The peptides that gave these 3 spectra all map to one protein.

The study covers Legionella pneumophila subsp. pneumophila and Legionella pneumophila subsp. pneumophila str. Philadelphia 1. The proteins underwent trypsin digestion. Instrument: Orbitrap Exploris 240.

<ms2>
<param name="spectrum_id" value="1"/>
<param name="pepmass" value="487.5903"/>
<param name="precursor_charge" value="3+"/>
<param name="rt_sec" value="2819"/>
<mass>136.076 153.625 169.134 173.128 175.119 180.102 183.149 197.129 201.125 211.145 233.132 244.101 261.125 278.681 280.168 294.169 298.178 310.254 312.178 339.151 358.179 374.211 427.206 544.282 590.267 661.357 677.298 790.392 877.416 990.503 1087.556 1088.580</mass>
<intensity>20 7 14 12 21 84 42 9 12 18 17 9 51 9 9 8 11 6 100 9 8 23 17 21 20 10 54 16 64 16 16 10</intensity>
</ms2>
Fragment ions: 175.119 -> y1, 312.178 -> y2, 427.206 -> y3, 590.267 -> y4, 677.298 -> y5, 339.151 -> y5^2+, 790.392 -> y6, 877.416 -> y7, 990.503 -> y8, 1087.556 -> y9, 544.282 -> y9^2+, 261.125 -> b2, 374.211 -> b3, 294.169 -> y2-H2O, 197.129 -> b2-CH4SO, 233.132 -> a2, 173.128 -> int IS-CO, 183.149 -> int LP-CO, 201.125 -> int IS, 211.145 -> int LP, 280.168 -> int PIS-H2O, 298.178 -> int PIS, 358.179 -> int M(+15.99)LP, 661.357 -> int PISLSY, 136.076 -> Imm-Y
Rank 1: LM(+15.99)LPISLSYDHR - almost certain, 99%

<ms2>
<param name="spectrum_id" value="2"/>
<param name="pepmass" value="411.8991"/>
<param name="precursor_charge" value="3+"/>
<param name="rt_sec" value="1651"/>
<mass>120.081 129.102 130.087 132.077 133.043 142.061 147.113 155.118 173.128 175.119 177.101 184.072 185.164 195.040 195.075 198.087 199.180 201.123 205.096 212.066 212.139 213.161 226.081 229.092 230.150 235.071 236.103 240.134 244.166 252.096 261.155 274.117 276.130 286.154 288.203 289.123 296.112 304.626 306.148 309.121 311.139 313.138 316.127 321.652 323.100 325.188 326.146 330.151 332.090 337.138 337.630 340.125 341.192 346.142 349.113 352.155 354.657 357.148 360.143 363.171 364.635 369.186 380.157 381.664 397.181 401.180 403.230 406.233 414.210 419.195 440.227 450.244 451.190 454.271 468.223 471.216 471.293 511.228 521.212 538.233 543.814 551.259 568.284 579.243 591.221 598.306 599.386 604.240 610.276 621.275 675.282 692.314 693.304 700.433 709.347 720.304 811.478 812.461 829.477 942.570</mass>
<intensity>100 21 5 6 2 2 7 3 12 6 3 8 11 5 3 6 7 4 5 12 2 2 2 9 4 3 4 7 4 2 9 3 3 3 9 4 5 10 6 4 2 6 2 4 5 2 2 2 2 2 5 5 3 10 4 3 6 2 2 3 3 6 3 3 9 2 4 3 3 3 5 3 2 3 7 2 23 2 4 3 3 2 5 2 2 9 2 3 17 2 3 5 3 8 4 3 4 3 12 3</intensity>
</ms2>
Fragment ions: 147.113 -> y1, 261.155 -> y2, 471.293 -> y4, 599.386 -> y5, 700.433 -> y6, 829.477 -> y7, 942.570 -> y8, 543.814 -> y10^2+, 205.096 -> b2, 129.102 -> y1-H2O, 130.087 -> y1-NH3, 406.233 -> y7-H2O^2+, 274.117 -> b3-H2O, 177.101 -> a2, 325.188 -> int PLN, 120.081 -> Imm-F
Rank 1: FGSIETKPLNK - almost certain, 99%

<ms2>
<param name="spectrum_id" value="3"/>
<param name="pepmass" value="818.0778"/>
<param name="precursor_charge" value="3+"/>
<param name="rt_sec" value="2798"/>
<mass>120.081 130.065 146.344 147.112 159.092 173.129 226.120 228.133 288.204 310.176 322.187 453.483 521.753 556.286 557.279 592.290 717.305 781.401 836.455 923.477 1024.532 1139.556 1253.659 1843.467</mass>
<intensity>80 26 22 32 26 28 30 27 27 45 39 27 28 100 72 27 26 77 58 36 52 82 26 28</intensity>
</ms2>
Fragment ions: 147.112 -> y1, 310.176 -> y2, 836.455 -> y7, 923.477 -> y8, 1024.532 -> y9, 1139.556 -> y10, 322.187 -> b3, 556.286 -> b5, 781.401 -> b7, 521.753 -> b9^2+, 557.279 -> b10^2+, 592.290 -> b11-NH3^2+, 226.120 -> int PQ, 228.133 -> int NL, 120.081 -> Imm-F
Rank 1: ALHAYPQFNASLDTSGENLIYK - almost certain, 99%

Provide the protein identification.
Acetyltransferase component of pyruvate dehydrogenase complex (aceF, Q5ZVD7, Legionella pneumophila).

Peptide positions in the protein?
FGSIETKPLNK (319-329), ALHAYPQFNASLDTSGENLIYK (390-411), LMLPISLSYDHR (513-524).

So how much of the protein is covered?
covered=45; length=550 residues; coverage=8%